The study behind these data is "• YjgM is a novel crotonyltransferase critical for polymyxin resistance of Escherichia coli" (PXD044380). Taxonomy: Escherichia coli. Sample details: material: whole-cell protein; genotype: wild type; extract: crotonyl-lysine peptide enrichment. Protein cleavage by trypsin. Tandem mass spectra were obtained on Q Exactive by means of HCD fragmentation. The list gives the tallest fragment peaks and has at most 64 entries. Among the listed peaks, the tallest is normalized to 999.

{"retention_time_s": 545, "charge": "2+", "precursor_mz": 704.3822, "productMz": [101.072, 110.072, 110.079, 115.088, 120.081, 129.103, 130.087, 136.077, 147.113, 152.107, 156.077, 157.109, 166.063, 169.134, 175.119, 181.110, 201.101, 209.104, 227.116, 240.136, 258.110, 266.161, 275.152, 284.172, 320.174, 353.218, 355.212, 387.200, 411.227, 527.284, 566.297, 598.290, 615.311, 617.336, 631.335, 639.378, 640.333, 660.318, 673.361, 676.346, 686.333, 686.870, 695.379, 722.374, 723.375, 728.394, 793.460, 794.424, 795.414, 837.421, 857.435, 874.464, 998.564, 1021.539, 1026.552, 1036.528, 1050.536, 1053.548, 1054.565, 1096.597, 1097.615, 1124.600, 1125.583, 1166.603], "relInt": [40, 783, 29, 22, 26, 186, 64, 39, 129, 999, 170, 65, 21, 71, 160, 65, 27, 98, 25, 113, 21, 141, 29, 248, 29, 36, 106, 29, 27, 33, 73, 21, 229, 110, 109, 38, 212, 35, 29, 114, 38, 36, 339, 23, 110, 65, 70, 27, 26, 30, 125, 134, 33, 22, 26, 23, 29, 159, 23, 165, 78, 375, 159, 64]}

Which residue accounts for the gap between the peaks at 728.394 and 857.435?
The residue mass of glutamate (E) is 129.043, which matches the gap of 129.041.

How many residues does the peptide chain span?
Its length is 11 residues.

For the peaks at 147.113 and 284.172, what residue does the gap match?
The peaks are 137.059 apart, matching histidine (H) with residue mass 137.059.

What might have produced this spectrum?
RTELDIEK[Crotonyl]AHK (almost certain)

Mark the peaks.
imm(H) 110.07 | y1-18 129.10 | y1-17 130.09 | y1 147.11 | int(AH-28) 181.11 | int(AH) 209.10 | y2-18 266.16 | y2 284.17 | y3 355.21 | b3 387.20 | b8^2 527.28 | b5-17 598.29 | b5 615.31 | y10-18^2 617.34 | b10^2 631.34 | p-18^2 695.38 | b6 728.39 | y6 793.46 | b7 857.44 | b8-17 1036.53 | b8 1053.55 | a9 1096.60 | b9 1124.60

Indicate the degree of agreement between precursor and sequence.
The theoretical m/z is 704.3832, which gives an error of -1.4 ppm.